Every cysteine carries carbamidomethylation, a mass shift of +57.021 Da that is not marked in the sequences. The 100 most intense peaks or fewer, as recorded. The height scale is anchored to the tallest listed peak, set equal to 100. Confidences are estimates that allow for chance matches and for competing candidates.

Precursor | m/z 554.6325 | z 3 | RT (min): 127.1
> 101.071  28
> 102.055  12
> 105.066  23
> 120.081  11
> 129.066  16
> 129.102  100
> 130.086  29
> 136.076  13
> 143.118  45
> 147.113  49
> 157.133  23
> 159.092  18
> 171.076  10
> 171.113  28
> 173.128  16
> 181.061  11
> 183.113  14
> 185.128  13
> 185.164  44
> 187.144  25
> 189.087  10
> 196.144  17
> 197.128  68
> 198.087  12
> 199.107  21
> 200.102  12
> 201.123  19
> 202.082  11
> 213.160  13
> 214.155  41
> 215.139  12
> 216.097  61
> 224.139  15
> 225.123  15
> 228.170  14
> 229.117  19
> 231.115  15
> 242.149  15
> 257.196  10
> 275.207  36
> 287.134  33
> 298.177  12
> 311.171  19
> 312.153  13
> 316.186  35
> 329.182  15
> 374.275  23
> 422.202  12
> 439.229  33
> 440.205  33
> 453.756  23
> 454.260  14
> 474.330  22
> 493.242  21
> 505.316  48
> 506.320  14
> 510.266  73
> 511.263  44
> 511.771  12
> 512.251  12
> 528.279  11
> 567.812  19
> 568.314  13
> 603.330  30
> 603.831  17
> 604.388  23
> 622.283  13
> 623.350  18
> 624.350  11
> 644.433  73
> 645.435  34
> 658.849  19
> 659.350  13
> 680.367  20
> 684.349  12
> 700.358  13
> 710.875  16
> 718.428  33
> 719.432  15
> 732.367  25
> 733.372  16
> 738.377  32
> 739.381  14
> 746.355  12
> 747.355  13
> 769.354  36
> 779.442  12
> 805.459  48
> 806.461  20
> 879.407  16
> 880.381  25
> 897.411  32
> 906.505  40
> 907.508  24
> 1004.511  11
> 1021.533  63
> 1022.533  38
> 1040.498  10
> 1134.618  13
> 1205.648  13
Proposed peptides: {"QLSQALDTSNVMVKK": "99%"}
Mods: none | Elemental formula: C70H124N20O24S | Theoretical neutral mass: 1660.8818 Da | Precursor error: -3.7 ppm | From protein: Inverted formin-2 (INF2, Q27J81) | Protein positions: 127-141 | Precursor neutral mass: 1660.876 Da
Fragment ions: 147.113 -> y1 | 275.207 -> y2 | 374.275 -> y3 | 505.316 -> y4 | 604.388 -> y5 | 718.428 -> y6 | 805.459 -> y7 | 906.505 -> y8 | 453.756 -> y8²⁺ | 1021.533 -> y9 | 1134.618 -> y10 | 567.812 -> y10²⁺ | 1205.648 -> y11 | 603.330 -> y11²⁺ | 710.875 -> y13²⁺ | 242.149 -> b2 | 329.182 -> b3 | 528.279 -> b5 | 129.102 -> y1-H2O | 130.086 -> y1-NH3 | 257.196 -> y2-H2O | 1004.511 -> y9-NH3 | 658.849 -> y12-NH3²⁺ | 224.139 -> b2-H2O | 225.123 -> b2-NH3 | 311.171 -> b3-H2O | 312.153 -> b3-NH3 | 439.229 -> b4-H2O | 510.266 -> b5-H2O | 623.350 -> b6-H2O | 738.377 -> b7-H2O | 1040.498 -> b10-H2O | 101.071 -> a1 | 214.155 -> a2 | 157.133 -> internal-AL-CO | 171.076 -> internal-TS-H2O | 173.128 -> internal-LS-CO | 183.113 -> internal-LS-H2O | 185.128 -> internal-AL | 189.087 -> internal-TS | 198.087 -> internal-SQ-H2O | 200.102 -> internal-QA | 201.123 -> internal-LS | 202.082 -> internal-SN | 216.097 -> internal-SQ | 228.170 -> internal-VK | 229.117 -> internal-LD | 231.115 -> internal-VM | 287.134 -> internal-SQA | 454.260 -> y8²⁺ isotope | 506.320 -> y4 isotope | 568.314 -> y10²⁺ isotope | 603.831 -> y11²⁺ isotope | 624.350 -> b6-H2O isotope | 659.350 -> y12-NH3²⁺ isotope | 719.432 -> y6 isotope | 739.381 -> b7-H2O isotope | 806.461 -> y7 isotope | 907.508 -> y8 isotope | 1022.533 -> y9 isotope

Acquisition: The sample was obtained from Homo sapiens. The digestion used trypsin. Fragmentation: HCD.